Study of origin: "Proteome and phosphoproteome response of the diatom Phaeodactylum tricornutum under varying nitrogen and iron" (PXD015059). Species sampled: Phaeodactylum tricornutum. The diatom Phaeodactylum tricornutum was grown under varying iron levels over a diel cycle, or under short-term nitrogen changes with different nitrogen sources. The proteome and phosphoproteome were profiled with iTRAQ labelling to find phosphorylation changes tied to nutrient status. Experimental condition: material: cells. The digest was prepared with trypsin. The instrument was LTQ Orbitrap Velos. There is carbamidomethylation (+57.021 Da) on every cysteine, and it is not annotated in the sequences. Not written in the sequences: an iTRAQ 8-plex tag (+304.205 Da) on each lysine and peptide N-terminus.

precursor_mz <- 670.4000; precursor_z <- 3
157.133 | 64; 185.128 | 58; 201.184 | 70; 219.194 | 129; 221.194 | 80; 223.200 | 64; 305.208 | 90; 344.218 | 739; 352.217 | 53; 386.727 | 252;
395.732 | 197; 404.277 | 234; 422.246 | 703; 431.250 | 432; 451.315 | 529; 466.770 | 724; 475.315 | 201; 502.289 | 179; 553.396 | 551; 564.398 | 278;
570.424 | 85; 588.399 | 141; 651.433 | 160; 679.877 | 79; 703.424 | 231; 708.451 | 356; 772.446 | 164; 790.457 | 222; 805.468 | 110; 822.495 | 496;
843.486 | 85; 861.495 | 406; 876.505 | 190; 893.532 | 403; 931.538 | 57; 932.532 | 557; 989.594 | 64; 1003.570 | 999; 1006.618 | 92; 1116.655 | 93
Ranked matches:
1. VAIDSAAALANGSLK	0.99
Precursor mass error: +0.2 ppm | Bonds covered: 14 of 14 | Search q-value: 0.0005 | Source protein: enoyl-CoA hydratase (PTTT1_LOCUS37933, A0A8J9SSE8) | Position in protein: 164-178 | Observed mass: 2008.178 Da
Matched peaks: 157.133 -> internal AI-CO, 185.128 -> internal AI, 404.277 -> b1, 451.315 -> y1, 475.315 -> b2, 564.398 -> y2, 588.399 -> b3, 651.433 -> y3, 703.424 -> b4, 708.451 -> y4, 772.446 -> b5-H2O, 790.457 -> b5, 805.468 -> y5-NH3, 822.495 -> y5, 843.486 -> b6-H2O, 861.495 -> b6, 876.505 -> y6-NH3, 893.532 -> y6, 932.532 -> b7, 989.594 -> y7-NH3, 1003.570 -> b8, 1006.618 -> y7, 1116.655 -> b9